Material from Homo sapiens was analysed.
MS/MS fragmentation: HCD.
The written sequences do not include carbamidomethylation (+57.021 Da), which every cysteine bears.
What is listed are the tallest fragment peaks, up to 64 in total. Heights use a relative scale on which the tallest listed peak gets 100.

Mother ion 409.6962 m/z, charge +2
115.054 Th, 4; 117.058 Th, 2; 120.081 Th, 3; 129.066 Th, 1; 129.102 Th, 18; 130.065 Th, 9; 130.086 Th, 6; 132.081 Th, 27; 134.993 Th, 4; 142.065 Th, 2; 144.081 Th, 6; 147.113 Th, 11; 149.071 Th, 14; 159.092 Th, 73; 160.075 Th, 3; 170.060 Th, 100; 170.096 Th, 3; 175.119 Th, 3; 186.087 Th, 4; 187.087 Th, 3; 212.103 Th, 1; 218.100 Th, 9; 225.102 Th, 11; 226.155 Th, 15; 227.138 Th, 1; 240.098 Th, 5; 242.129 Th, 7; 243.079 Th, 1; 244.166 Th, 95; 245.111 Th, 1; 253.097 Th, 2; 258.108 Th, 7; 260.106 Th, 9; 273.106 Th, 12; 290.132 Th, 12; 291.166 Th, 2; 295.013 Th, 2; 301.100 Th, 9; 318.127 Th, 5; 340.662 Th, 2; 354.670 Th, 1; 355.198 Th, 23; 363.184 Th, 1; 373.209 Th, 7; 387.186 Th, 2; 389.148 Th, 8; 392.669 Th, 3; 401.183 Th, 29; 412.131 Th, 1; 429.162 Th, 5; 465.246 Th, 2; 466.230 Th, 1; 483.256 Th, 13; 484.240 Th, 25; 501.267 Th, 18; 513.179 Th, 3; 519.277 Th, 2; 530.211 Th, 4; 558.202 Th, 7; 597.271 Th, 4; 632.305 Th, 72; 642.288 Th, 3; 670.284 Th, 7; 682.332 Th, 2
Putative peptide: WMQEPK - 0.99
Modified residues: none | Precursor error: -1.7 ppm | Matched intensity: 62% | Bonds covered: 5 of 5 | Organism: Homo sapiens
Ions assigned: 147.113 is y1; 244.166 is y2; 373.209 is y3; 501.267 is y4; 632.305 is y5; 318.127 is b2; 129.102 is y1-H2O; 130.086 is y1-NH3; 226.155 is y2-H2O; 227.138 is y2-NH3; 355.198 is y3-H2O; 483.256 is y4-H2O; 484.240 is y4-NH3; 242.129 is y4-H2O++; 429.162 is b3-NH3; 558.202 is b4-NH3; 290.132 is a2; 401.183 is precursor-NH3++; 240.098 is internal-QE-H2O; 258.108 is internal-QE; 260.106 is internal-MQ; 389.148 is internal-MQE; 159.092 is imm(W)